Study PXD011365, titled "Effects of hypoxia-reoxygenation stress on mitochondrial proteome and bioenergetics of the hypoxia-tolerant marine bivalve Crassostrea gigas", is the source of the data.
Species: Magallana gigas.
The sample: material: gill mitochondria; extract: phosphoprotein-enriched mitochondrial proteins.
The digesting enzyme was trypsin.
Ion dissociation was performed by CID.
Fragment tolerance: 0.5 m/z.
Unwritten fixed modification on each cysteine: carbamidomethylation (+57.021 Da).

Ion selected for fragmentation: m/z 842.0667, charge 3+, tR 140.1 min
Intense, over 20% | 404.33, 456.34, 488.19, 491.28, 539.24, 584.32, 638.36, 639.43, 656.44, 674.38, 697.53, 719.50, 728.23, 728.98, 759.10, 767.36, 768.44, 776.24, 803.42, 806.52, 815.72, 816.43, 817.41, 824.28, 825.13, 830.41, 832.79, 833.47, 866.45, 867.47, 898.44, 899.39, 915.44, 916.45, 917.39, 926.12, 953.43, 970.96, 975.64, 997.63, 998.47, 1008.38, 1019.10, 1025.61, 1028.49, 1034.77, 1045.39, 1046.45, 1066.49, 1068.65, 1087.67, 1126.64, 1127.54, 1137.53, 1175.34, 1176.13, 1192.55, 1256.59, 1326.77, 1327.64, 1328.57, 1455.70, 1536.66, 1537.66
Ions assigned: y4 at 456.34; y5 at 584.32; y6 at 697.53; y9 at 1028.49; y16++ at 926.12; y17++ at 975.64; y18++ at 1019.10; y19++ at 1068.65; b5 at 488.19; b7 at 674.38; b8 at 803.42; b15++ at 806.52; b18++ at 970.96; b19++ at 1034.77
Top hit: SDSVVSVEN[Deamidated]GTFSWDSELQPALR - 35%
Observed mass: 2523.178 Da